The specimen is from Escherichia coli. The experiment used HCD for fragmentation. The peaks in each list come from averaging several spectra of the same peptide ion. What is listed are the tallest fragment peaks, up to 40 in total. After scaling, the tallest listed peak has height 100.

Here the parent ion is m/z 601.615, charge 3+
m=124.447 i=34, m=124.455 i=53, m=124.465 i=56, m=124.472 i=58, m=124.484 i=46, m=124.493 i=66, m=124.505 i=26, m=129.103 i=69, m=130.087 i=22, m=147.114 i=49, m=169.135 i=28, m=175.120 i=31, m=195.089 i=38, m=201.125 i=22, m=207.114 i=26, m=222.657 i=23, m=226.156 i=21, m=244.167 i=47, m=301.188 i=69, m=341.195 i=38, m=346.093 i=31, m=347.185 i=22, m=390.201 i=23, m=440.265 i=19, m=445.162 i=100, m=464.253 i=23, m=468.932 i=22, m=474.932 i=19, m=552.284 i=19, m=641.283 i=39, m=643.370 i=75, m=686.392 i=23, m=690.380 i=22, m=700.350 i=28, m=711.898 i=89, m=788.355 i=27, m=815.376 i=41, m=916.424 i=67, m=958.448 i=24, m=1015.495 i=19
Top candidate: QH(+79.97)VPVFVTDEMVGHK
ID confidence: firm
Mods: phosphorylation on H2
Chemical formula: C77H120N21O25PS
Monoisotopic mass: 1801.8223 Da
Share of listed intensity explained: 35%
Bonds covered: 10 of 14
From protein: Small ribosomal subunit protein uS19 (rpsS, P0A7U3)
Residues the ladder does not order: Q1-H2, P4-V5, E10-M11, G13-H14
Marked peaks: 129.103 (y1-18), 130.087 (y1-17), 147.114 (y1), 341.195 (y3), 346.093 (b2), 440.265 (y4), 445.162 (b3), 641.283 (b5), 700.350 (y6), 788.355 (b6), 815.376 (y7), 916.424 (y8), 1015.495 (y9)